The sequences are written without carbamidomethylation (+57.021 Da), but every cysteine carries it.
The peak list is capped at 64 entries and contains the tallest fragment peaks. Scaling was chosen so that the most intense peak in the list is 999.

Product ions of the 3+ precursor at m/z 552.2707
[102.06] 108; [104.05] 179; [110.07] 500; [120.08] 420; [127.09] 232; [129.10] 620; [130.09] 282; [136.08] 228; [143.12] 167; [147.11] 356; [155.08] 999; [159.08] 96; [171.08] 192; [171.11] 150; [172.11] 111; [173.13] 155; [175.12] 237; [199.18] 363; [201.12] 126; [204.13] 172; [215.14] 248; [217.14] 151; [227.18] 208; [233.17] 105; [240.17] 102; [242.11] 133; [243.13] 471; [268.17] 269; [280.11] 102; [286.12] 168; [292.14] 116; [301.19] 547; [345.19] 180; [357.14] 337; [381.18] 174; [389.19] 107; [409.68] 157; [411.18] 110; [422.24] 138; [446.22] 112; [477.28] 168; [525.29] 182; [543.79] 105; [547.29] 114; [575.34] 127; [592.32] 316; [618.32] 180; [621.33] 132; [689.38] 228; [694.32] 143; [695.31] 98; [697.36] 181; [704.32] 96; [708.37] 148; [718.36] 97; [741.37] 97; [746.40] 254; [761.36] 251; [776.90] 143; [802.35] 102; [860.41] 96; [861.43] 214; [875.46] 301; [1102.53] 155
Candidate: PGLPGMPGSDGPPGHPGK (likely, 75%); or PGLPGM(ox)PGADGPPGHPGK (unlikely, 20%)
The fragments do not clearly separate these candidates.
Annotated peaks under the best match: 147.11 -> y1, 204.13 -> y2, 301.19 -> y3, 592.32 -> y6, 689.38 -> y7, 345.19 -> y7 2+, 746.40 -> y8, 861.43 -> y9, 1102.53 -> y12, 694.32 -> y15 2+, 155.08 -> b2, 268.17 -> b3, 422.24 -> b5, 129.10 -> y1-H2O, 130.09 -> y1-NH3, 127.09 -> a2, 240.17 -> a3, 242.11 -> int PGS, 286.12 -> int PGM, 292.14 -> int PGH, 357.14 -> int PGSD, 389.19 -> int PPGH, 446.22 -> int PGHPG, 104.05 -> immonium M, 110.07 -> immonium H

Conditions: The sample was taken from Homo sapiens. Recorded for this sample: material: cells; extract: HLA class I bound peptides (immunoprecipitation); fraction: SCX fraction 2. Precursor fragmentation: HCD.